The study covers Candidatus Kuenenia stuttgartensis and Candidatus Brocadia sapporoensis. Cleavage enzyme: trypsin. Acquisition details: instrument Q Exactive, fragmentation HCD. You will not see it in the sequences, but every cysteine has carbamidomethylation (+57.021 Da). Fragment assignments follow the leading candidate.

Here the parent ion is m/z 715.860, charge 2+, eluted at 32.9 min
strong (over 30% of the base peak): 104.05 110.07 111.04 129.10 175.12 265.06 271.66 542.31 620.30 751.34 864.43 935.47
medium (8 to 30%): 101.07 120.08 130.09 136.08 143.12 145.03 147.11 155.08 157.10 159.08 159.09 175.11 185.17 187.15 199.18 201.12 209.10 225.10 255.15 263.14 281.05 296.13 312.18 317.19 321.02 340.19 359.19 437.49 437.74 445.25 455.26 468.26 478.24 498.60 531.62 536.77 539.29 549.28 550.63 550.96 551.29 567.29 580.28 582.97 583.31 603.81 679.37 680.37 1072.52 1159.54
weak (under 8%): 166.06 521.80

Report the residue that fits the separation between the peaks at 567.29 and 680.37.
A difference of 113.08 is observed; it matches leucine or isoleucine (L/I), residue mass 113.08.

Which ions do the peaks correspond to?
- y1, 175.12
- y6, 620.30
- y7, 751.34
- y8, 864.43
- y9, 935.47
- y10, 1072.52
- y10++, 536.77
- y11++, 580.28
- b2, 159.08
- b6, 567.29
- b7, 680.37
- b10++, 478.24
- b6-H2O, 549.28
- a6, 539.29
- IS internal, 201.12
- HA internal, 209.10
- SH internal, 225.10
- SHA internal, 296.13
- M immonium, 104.05
- H immonium, 110.07

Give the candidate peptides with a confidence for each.
TGISHALMGSTAER - 99%

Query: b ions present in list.
b2, b6, b7 and b10.

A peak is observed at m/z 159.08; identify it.
At m/z 159.08 the ion is b2, which denotes the first 2 residues (TG), charge 1+.

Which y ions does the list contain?
y1, y6, y7, y8, y9, y10 and y11.

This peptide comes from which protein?
Universal stress protein (KsCSTR_42110, Q1PXH6, Kuenenia stuttgartiensis), residues 119 to 132 (shared; other genes: 1).